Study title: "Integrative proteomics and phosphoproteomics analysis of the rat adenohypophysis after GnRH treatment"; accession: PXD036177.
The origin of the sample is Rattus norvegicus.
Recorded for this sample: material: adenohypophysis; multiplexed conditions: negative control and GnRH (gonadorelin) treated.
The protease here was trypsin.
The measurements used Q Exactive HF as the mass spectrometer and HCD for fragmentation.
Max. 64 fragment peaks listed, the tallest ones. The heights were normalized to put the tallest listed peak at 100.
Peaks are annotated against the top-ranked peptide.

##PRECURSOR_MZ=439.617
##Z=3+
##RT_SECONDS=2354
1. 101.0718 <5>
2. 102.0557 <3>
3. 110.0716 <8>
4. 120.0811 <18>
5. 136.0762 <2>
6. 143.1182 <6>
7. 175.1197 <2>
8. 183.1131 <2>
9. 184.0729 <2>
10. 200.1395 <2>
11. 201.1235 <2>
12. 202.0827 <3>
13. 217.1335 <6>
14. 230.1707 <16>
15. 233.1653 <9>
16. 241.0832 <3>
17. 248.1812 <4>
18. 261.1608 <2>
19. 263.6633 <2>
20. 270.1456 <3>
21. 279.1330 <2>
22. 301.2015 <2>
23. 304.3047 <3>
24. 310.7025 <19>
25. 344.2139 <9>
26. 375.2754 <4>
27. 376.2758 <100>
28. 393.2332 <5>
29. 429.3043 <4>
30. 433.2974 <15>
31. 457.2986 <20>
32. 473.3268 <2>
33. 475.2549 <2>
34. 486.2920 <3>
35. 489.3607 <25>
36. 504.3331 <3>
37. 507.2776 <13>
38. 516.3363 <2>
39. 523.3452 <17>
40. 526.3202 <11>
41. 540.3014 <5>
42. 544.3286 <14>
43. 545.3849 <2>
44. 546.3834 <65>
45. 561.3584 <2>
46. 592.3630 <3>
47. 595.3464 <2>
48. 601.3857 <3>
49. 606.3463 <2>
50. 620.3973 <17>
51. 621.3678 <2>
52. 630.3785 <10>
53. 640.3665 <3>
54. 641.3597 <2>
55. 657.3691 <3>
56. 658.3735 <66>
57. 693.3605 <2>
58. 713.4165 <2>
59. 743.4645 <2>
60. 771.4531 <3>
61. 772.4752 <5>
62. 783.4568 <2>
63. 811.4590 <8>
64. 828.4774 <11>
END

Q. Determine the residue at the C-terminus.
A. Lysine (K)

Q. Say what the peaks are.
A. 376.2758 = y1, 658.3735 = b5, 546.3834 = y3, 489.3607 = y2, 457.2986 = b3, 230.1707 = tag ion, 544.3286 = b4, 526.3202 = b4-H2O, 828.4774 = b7, 630.3785 = a5, 344.2139 = b2, 811.4590 = b7-NH3, 429.3043 = a3, 640.3665 = b5-H2O, 771.4531 = b6, 202.0827 = internal-SN, 184.0729 = internal-SN-H2O, 516.3363 = a4, 183.1131 = internal-LS-H2O, 743.4645 = a6, 201.1235 = internal-LS

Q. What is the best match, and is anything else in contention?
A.
#1 [TMT6plex]-GGLSNLGIK[TMT6plex] | 99%

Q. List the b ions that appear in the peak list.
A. b2, b3, b4, b5, b6 and b7.

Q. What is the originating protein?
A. Trafficking protein particle complex subunit 6B (Trappc6b, D3ZES2), residues 128 to 136.